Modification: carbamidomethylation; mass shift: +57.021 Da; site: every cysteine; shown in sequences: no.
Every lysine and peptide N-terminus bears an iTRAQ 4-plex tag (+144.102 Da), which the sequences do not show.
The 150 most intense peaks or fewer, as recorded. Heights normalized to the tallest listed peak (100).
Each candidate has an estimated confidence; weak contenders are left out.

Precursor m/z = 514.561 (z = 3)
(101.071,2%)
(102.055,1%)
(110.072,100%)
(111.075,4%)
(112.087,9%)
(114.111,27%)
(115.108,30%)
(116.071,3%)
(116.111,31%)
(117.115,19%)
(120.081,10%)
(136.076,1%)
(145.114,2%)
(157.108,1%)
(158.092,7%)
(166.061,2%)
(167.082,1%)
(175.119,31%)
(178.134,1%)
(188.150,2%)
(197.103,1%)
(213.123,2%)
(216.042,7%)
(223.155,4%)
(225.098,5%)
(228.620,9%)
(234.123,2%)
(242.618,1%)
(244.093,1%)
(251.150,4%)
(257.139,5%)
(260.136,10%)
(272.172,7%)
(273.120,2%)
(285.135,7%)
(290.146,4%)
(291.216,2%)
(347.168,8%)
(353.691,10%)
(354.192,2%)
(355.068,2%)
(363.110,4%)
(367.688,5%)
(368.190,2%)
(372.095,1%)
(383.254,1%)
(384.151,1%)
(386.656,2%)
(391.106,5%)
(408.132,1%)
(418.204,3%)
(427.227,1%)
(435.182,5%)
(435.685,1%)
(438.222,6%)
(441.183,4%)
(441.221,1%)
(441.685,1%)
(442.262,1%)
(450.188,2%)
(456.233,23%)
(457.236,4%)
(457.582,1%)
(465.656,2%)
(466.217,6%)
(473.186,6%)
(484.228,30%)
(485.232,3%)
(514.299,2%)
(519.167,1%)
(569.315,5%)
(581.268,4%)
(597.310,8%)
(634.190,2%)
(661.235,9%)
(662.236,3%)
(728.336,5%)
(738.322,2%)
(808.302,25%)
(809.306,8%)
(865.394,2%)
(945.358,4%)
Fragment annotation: y1 175.119, y2 290.146, y3 418.204, y4 661.235, y5 808.302, y6 945.358, y6^2 473.186, b1 260.136, b2 347.168, b3 484.228, b3^2 242.618, b4 597.310, b5^2 367.688, b6^2 441.221, y1-H2O 157.108, y1-NH3 158.092, y2-NH3 273.120, b3-H2O 466.217, a3 456.233, a4 569.315, int. SH-CO 197.103, int. HL-CO 223.155, int. SH 225.098, int. QD 244.093, int. HL 251.150, int. HF-CO 257.139, int. HF 285.135, int. FY[Phospho]-CO 363.110, int. Y[Phospho]Q 372.095, int. FY[Phospho] 391.106, int. FY[Phospho]Q 519.167, int. FY[Phospho]QD 634.190, Q immonium 101.071, H immonium 110.072, R-NH3 immonium 112.087, F immonium 120.081, Y immonium 136.076, Y(ph) immonium 216.042, reporter ion 114.111, reporter ion 115.108, reporter ion 116.111, reporter ion 117.115, H immonium 13C 111.075, b5^2 13C 368.190, a3 13C 457.236, b3 13C 485.232, y4 13C 662.236, y5 13C 809.306
Peptide: DSHLHFY[Phospho]QDR
Probability: 99%
Also possible: n/a
Elemental formula: C62[13C]3H93N19[15N]O22P; Backbone bonds with an ion: 9 of 9; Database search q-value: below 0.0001; Protein: Actin filament-associated protein 1-like 2 (Afap1l2, Q5DTU0); Residues: 377-386; Order not fixed by the main ion series: none

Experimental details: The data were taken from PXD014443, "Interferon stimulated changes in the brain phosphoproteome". Taxon: Mus musculus. Sample conditions: material: primary astrocytes; extract: singly phosphorylated peptides; fraction: 2. Digest: trypsin. Instrument of acquisition: Q Exactive.